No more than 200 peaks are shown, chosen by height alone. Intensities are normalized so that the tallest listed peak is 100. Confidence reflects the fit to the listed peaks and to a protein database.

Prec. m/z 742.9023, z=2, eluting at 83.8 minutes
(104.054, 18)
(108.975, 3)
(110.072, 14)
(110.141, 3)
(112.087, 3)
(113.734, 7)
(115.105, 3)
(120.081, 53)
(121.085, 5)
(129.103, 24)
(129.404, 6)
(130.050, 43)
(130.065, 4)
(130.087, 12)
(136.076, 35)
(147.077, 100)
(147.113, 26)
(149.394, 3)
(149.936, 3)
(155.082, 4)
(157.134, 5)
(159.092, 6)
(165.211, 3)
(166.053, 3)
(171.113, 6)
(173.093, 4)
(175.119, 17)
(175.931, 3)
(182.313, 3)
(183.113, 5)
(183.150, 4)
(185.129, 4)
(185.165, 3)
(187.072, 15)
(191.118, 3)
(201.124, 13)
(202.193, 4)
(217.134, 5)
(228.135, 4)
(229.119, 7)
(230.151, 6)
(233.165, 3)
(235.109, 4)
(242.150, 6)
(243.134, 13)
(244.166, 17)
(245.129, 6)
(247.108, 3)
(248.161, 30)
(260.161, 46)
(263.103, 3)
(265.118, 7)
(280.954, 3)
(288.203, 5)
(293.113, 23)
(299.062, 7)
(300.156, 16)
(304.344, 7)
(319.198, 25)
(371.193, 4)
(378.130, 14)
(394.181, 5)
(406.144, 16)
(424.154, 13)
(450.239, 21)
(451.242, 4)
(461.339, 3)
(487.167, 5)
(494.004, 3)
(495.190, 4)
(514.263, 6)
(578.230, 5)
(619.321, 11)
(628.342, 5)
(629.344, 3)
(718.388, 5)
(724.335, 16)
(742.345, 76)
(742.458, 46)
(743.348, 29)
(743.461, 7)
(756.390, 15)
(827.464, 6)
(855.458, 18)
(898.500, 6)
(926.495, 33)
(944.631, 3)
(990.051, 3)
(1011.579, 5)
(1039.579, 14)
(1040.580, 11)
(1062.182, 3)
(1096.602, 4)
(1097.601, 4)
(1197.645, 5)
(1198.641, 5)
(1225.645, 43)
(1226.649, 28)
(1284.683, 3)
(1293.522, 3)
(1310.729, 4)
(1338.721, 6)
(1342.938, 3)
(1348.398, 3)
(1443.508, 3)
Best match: RLEDEIVALGELQ (firm, 99%)
Molecular formula: C64H109N17O23; Calculated monoisotopic mass: 1483.7882 Da; Intensity explained: 35%; Precursor neutral mass: 1483.790 Da; Stretches of unproven order: R1-D4, E5-I6
Fragment annotation:
y1 147.08
y2 260.16
b4 514.26
b6 756.39
b7 855.46
b8 926.50
b9 1039.58
b10 1096.60
b11 1225.65
b12 1338.72
y1-NH3 130.05
y2-H2O 242.15
y2-NH3 243.13
y3-H2O 371.19
a7 827.46
a8 898.50
a9 1011.58
a11 1197.65
a12 1310.73
internal LGE 300.16
R-NH3 immonium 112.09
b9+i 1040.58
b10+i 1097.60
a11+i 1198.64
b11+i 1226.65

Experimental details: The peptides result from digestion with trypsin. What were the spectra measured on? Q Exactive.